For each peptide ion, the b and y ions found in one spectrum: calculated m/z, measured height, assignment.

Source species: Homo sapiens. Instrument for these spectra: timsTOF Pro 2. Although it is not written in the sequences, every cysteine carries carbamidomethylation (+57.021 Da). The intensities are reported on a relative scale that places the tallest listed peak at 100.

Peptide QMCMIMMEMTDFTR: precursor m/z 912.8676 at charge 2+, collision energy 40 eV
260.106 [37.1] b2
276.167 [16.6] y2
420.137 [24.0] b3
423.235 [52.0] y3
538.262 [36.6] y4
551.177 [100.0] b4
639.310 [30.9] y5
664.262 [42.3] b5
770.350 [21.7] y6
795.302 [32.0] b6
899.393 [36.6] y7
926.343 [12.6] b7
1030.433 [66.3] y8
1055.385 [18.9] b8
1161.474 [84.0] y9
1274.558 [41.1] y10
1402.500 [22.3] b11
1405.598 [25.1] y11
1565.629 [16.0] y12
1696.669 [16.6] y13

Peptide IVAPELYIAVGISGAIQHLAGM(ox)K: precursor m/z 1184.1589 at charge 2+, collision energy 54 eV
510.292 [77.6] b5
623.376 [100.0] b6
672.350 [49.2] y6
800.408 [50.7] y7
899.524 [70.2] b8
1128.583 [80.6] y11
1298.688 [14.9] y13
1397.757 [34.3] y14

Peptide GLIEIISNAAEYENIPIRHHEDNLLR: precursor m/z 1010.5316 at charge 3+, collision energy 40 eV
413.239 [20.8] b4
526.324 [75.5] b5
639.408 [20.8] b6
911.520 [67.9] b9
1060.038 [81.2] y17^2+
1196.094 [100.0] y20^2+
1252.636 [83.0] y21^2+
1309.178 [69.8] y22^2+
1373.699 [20.8] y23^2+

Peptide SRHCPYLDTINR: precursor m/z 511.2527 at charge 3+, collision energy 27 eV
271.119 [10.1] b4^2+
289.162 [17.6] y2
319.645 [34.4] b5^2+
381.199 [27.0] b3
401.177 [27.0] b6^2+
402.246 [15.5] y3
496.264 [6.8] y8^2+
503.294 [48.0] y4
515.232 [30.4] b8^2+
541.230 [100.0] b4
618.321 [33.1] y5
644.809 [50.0] y10^2+
731.405 [33.8] y6
801.346 [17.6] b6
894.468 [6.8] y7
991.521 [15.5] y8
1029.457 [17.6] b8

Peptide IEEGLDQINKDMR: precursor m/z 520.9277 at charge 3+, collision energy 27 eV
306.159 [57.6] y2
372.177 [24.0] b3
421.186 [33.6] y3
452.737 [100.0] y7^2+
510.251 [68.8] y8^2+
542.282 [8.0] b5
549.281 [40.8] y4
566.793 [20.0] y9^2+
595.303 [8.0] y10^2+
659.825 [51.2] y11^2+
663.324 [26.4] y5
724.346 [18.4] y12^2+
776.408 [47.2] y6
904.467 [37.6] y7
1019.494 [22.4] y8
1189.599 [8.0] y10

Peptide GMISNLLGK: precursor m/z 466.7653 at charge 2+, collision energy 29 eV
317.218 [24.5] y3
430.302 [46.4] y4
503.228 [18.2] b5
544.345 [10.9] y5
631.377 [100.0] y6
744.461 [40.9] y7

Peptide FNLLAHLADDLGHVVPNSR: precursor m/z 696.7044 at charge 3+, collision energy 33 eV
262.119 [24.3] b2
375.203 [59.2] b3
404.725 [9.7] y7^2+
405.237 [24.3] b7^2+
473.247 [72.8] y4
489.778 [100.0] y9^2+
547.291 [10.7] y10^2+
559.324 [10.7] b5
572.315 [57.3] y5
640.323 [22.3] y12^2+
640.835 [46.6] b12^2+
671.383 [10.7] y6
696.383 [36.9] b6
696.865 [45.6] y13^2+
709.365 [53.4] b13^2+
758.899 [19.4] b14^2+
765.395 [25.2] y14^2+
808.442 [9.7] y7
809.467 [19.4] b7
857.455 [49.5] y16^2+
865.464 [21.4] y8
913.981 [43.7] b17^2+
913.997 [71.8] y17^2+
1093.575 [28.1] y10
1110.558 [9.7] b10
1208.602 [10.7] y11
1279.639 [30.1] y12
1280.663 [9.7] b12

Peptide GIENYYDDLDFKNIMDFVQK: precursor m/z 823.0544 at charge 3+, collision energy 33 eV
171.113 [100.0] b2
300.155 [85.5] b3
374.240 [26.7] y3
414.198 [32.2] b4
521.308 [53.3] y4
561.802 [37.8] y9^2+
577.262 [50.0] b5
636.335 [55.6] y5
692.850 [31.1] y11^2+
740.325 [11.1] b6
767.376 [43.3] y6
806.906 [28.9] y13^2+
864.419 [40.0] y14^2+
880.460 [25.6] y7
945.951 [67.8] y15^2+
994.503 [13.3] y8
1027.482 [80.0] y16^2+
1084.504 [14.4] y17^2+
1122.598 [11.1] y9
1149.025 [28.9] y18^2+
1161.025 [12.2] b19^2+
1497.777 [11.1] y12

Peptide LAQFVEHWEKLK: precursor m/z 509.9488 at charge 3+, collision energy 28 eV
260.197 [45.5] y2
420.740 [51.5] y6^2+
485.261 [69.7] y7^2+
534.795 [60.6] y8^2+
608.330 [100.0] y9^2+
672.359 [78.8] y10^2+
691.367 [16.7] b11^2+
703.414 [40.9] y5
707.878 [39.4] y11^2+
840.473 [37.9] y6
969.515 [15.1] y7
1068.584 [50.0] y8

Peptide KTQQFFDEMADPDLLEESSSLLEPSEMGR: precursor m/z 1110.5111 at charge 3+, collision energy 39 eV
232.140 [16.1] y2
363.181 [8.9] y3
492.223 [21.4] y4
579.255 [4.0] y5
633.336 [8.9] b5
676.308 [100.0] y6
775.854 [18.5] y14^2+
777.332 [11.7] b13^2+
805.351 [35.5] y7
833.875 [20.2] b14^2+
890.417 [4.8] b15^2+
895.431 [10.9] b7
918.435 [16.1] y8
946.451 [4.4] y17^2+
954.938 [19.8] b16^2+
994.978 [13.3] y18^2+
1019.459 [4.0] b17^2+
1031.519 [8.5] y9
1062.975 [38.7] b18^2+
1088.010 [10.5] y20^2+
1106.491 [16.9] b19^2+
1118.551 [18.5] y10
1150.007 [4.8] b20^2+
1155.514 [12.1] b9
1205.583 [4.0] y11
1206.549 [14.1] b21^2+
1226.551 [5.2] b10
1263.091 [26.2] b22^2+
1292.615 [4.4] y12
1327.613 [26.6] b23^2+
1341.578 [8.5] b11
1376.139 [12.5] b24^2+
1421.658 [4.4] y13
1422.633 [4.4] y25^2+
1486.662 [19.8] y26^2+
1549.697 [9.3] b27^2+
1550.692 [4.4] y27^2+
1550.700 [4.0] y14

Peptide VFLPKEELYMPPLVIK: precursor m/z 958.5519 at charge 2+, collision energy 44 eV
247.144 [56.9] b2
359.265 [100.0] y3
569.402 [53.5] y5
666.455 [96.5] y6
714.419 [53.5] b6
797.495 [89.6] y7
843.461 [72.4] b7
956.545 [41.4] b8
960.559 [17.2] y8
1119.609 [37.9] b9
1250.649 [36.2] b10
1331.728 [19.0] y11